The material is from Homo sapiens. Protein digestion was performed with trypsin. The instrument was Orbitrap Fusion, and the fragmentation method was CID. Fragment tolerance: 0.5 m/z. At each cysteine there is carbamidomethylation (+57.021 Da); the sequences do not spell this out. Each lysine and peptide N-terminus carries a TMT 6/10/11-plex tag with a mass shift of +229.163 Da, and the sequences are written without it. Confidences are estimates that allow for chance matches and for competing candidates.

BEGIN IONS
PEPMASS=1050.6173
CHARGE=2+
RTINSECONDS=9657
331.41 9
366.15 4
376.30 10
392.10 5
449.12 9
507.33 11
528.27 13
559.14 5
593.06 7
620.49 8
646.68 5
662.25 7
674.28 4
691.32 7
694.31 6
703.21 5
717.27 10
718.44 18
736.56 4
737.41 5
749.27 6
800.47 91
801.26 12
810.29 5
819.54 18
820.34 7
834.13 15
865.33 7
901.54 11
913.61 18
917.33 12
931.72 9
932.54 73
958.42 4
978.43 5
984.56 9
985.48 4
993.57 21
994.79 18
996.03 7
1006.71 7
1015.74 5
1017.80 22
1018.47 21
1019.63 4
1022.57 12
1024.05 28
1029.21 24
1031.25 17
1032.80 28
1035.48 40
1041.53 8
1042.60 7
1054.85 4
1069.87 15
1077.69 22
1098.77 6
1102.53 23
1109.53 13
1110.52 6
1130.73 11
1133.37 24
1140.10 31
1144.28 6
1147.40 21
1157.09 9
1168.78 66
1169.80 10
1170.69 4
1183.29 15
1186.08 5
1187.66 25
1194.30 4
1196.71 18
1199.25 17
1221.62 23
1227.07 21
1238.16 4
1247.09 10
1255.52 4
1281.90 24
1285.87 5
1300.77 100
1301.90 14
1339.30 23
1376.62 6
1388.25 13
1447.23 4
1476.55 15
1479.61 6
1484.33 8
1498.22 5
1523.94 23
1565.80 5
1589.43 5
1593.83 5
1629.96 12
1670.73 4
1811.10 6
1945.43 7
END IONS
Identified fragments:
| m/z | ion |
|---|---|
| 376.30 | y(1) |
| 507.33 | y(2) |
| 528.27 | b(3) |
| 674.28 | b(4)-NH3 |
| 691.32 | b(4) |
| 800.47 | y(5) |
| 819.54 | b(5) |
| 913.61 | y(6) |
| 932.54 | b(6) |
| 984.56 | y(7) |
| 985.48 | y(7) isotope |
| 1041.53 | prec-H2O 2+ |
| 1168.78 | y(9) |
| 1169.80 | y(9) isotope |
| 1187.66 | b(9) |
| 1281.90 | y(10) |
| 1300.77 | b(10) |
| 1301.90 | b(10) isotope |
| 1593.83 | b(13) |
| 1629.96 | y(13) |
Shortlist: {"LQGYQLPSALPPVMK": "firm"}
Molecular formula: C92[13C]8H164N20[15N]2O24S
Monoisotopic mass: 2099.2219 Da
Cleavages seen: 10 of 14
Taxon: Homo sapiens